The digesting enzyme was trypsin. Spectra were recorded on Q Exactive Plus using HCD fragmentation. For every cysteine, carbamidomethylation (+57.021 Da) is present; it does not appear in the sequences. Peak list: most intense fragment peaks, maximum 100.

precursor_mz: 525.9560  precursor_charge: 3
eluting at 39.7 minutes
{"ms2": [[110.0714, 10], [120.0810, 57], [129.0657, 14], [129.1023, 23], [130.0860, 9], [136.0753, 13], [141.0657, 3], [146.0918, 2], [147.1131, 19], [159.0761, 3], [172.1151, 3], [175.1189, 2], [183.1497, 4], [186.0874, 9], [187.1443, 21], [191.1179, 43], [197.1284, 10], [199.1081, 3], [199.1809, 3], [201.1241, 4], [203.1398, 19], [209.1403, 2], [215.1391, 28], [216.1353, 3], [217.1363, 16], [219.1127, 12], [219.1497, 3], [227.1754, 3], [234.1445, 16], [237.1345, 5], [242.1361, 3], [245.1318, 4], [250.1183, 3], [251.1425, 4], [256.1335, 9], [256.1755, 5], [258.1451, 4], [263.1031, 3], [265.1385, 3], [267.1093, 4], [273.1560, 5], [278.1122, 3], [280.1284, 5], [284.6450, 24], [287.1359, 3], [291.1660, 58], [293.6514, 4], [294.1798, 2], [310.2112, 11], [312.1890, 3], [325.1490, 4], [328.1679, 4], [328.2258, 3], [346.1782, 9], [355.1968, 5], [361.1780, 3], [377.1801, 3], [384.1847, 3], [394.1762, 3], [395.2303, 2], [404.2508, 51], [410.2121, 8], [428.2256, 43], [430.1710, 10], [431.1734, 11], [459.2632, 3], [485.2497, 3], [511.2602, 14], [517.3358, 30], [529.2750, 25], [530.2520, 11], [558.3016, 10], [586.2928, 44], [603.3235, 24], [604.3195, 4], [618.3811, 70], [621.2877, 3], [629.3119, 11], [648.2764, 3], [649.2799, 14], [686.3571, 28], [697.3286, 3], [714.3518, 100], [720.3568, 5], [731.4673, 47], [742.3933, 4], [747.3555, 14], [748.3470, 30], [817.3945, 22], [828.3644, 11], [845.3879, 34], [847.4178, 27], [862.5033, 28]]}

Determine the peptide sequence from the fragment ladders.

Converting the precursor at m/z 525.9560 (3+) to neutral mass gives 1574.846 Da.

y series read C-terminus first; origin at water plus a proton (19.018):
y1 147.1131: +128.0953 = K
y2 234.1445: +87.0314 = S
y3 291.1660: +57.0215 = G
y4 404.2508: +113.0848 = L/I
y5 517.3358: +113.0850 = L/I
y6 618.3811: +101.0453 = T
y7 731.4673: +113.0862 = L/I
y8 862.5033: +131.0360 = M
Spacing between the final y ion and MH+: 713.35 = a gap (residues unknown)

The b-ion series, read from the N-terminus, with a start of 1.007 (one proton):
b2 256.1755: +255.1682 = a mass that would fit R + V
b4 428.2256: +172.0501 = a mass that would fit D + G
b5 529.2750: +101.0494 = T
b6 586.2928: +57.0178 = G
b7 714.3518: +128.0590 = Q
b8 845.3879: +131.0361 = M

These steps get as far as <gap 255.1682><gap 172.0501>TGQMLTLLGSK, leaving the gaps open. L is written for L/I.

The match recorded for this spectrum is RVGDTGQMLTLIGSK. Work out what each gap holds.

- RV: calculated 255.170, observed 255.1682
- GD: calculated 172.048, observed 172.0501
The peptide's calculated mass is 1574.845 Da.

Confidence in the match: 99%
Annotation:
120.08  b_2-NH3(2+)
129.10  y_1-H2O
130.09  y_1-NH3
141.07  int(TG-H2O)
147.11  y_1
159.08  int(TG)
186.09  int(GQ)
187.14  int(LT-CO)
197.13  int(LT-H2O)
199.18  int(LI-CO)
215.14  int(LT)
216.14  y_2-H2O
217.14  int(ML-CO)
227.18  int(LI)
234.14  y_2
245.13  int(ML)
256.13  b_5-H2O(2+)
256.18  b_2
258.15  int(IGS)
265.14  b_5(2+)
273.16  y_3-H2O
284.65  b_6-H2O(2+)
287.14  int(TGQ)
291.17  y_3
293.65  b_6(2+)
328.17  int(MLT-H2O)
346.18  int(MLT)
404.25  y_4
410.21  b_4-H2O
428.23  b_4
459.26  int(MLTL)
511.26  b_5-H2O
517.34  y_5
529.28  b_5
558.30  a_6
586.29  b_6
618.38  y_6
686.36  a_7
697.33  b_7-NH3
714.35  b_7
731.47  y_7
817.39  a_8
828.36  b_8-NH3
845.39  b_8
862.50  y_8